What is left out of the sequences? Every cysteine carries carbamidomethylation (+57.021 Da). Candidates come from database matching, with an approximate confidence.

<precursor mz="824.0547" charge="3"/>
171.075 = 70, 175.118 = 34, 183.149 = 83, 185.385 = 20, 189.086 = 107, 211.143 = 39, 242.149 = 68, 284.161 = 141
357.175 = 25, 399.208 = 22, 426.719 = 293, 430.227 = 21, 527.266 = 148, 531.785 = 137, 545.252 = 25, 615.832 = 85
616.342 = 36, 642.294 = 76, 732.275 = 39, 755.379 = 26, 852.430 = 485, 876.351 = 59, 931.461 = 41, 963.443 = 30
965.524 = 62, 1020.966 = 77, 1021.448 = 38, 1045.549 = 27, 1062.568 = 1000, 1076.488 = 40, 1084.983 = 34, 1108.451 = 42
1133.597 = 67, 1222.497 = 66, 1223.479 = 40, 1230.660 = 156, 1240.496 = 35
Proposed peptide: STLQDSDEYSNPAPLPLDQHSR 99%
Chemical formula: C104H160N30O40 | Share of listed intensity explained: 95% | Bond coverage: 15 of 21 | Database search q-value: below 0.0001 | Species: Homo sapiens | Neutral mass: 2469.142 Da | Order not fixed by the main ion series: S1-T2, S6-E8, Y9-N11, H20-S21
Interpreted peaks:
171.075 = 70 = b2-H2O, 175.118 = 34 = y1, 183.149 = 83 = internal PL-CO, 185.385 = 20 = ?, 189.086 = 107 = b2, 211.143 = 39 = internal PL, 242.149 = 68 = internal LQ, 284.161 = 141 = b3-H2O
357.175 = 25 = internal LQD, 399.208 = 22 = y3, 426.719 = 293 = y7++, 430.227 = 21 = b4, 527.266 = 148 = y4, 531.785 = 137 = y9++, 545.252 = 25 = b5, 615.832 = 85 = y11++
616.342 = 36 = ?, 642.294 = 76 = y5, 732.275 = 39 = ?, 755.379 = 26 = y6, 852.430 = 485 = y7, 876.351 = 59 = b8, 931.461 = 41 = ?, 963.443 = 30 = y17++
965.524 = 62 = y8, 1020.966 = 77 = y18++, 1021.448 = 38 = ?, 1045.549 = 27 = y9-NH3, 1062.568 = 1000 = y9, 1076.488 = 40 = y19-NH3++, 1084.983 = 34 = y19++, 1108.451 = 42 = b10-H2O
1133.597 = 67 = y10, 1222.497 = 66 = b11-H2O, 1223.479 = 40 = b11-NH3, 1230.660 = 156 = y11, 1240.496 = 35 = b11

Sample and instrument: The sample was taken from Homo sapiens. The sample: strain: M9-ENL1; material: cell lysate; extract: neutravidin pull-down with biotinylated micheliolide probe. The peptides come from proteins digested with trypsin. Instrument and fragmentation method: Q Exactive Plus, HCD.